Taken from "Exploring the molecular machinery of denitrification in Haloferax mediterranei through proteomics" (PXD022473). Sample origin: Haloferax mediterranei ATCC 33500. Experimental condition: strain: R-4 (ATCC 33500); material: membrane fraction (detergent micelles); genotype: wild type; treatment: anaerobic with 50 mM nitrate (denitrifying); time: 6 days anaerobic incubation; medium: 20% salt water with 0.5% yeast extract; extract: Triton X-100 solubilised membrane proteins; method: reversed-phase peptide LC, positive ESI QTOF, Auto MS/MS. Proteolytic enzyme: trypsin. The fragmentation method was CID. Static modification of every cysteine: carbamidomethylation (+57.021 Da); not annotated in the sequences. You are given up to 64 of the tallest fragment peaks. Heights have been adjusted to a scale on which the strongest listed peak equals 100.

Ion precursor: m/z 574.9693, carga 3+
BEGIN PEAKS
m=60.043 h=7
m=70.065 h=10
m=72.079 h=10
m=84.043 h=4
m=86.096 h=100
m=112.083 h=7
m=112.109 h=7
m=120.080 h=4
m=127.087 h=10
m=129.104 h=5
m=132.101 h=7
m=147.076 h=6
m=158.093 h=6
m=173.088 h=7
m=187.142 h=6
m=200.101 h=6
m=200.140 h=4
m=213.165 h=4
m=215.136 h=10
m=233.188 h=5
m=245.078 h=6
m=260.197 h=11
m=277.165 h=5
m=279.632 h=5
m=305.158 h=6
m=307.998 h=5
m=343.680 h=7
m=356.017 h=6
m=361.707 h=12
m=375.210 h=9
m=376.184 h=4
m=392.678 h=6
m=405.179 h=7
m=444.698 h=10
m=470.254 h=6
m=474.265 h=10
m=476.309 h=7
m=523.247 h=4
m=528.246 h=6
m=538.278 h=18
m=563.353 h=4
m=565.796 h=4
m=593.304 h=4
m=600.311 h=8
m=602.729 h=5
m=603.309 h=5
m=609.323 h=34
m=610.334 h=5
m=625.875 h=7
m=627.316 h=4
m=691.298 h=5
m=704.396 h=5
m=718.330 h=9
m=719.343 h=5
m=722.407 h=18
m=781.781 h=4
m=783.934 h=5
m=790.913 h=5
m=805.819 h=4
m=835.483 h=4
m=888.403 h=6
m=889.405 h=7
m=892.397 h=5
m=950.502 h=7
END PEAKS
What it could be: {"[Carbamyl]-VAEQKSSDLLAYDLK": "55%", "VAEQK[Carbamyl]SSDLLAYDLK": "30%"}
The fragments leave the site open.
Precursor neutral mass: 1721.886 Da
Fragment assignments for the first candidate:
| m/z | ion |
|---|---|
| 86.10 | L/I immonium |
| 609.32 | y5 |
| 722.41 | y6 |
| 538.28 | y4 |
| 361.71 | y6++ |
| 260.20 | y2 |
| 72.08 | V immonium |
| 60.04 | S immonium |
| 950.50 | y8 |
| 889.41 | b8 13C |
| 343.68 | b6++ |
| 888.40 | b8 |
| 704.40 | y6-H2O |
| 790.91 | y14++ |
| 84.04 | E-H2O immonium |
| 593.30 | b11++ |
| 835.48 | y7 |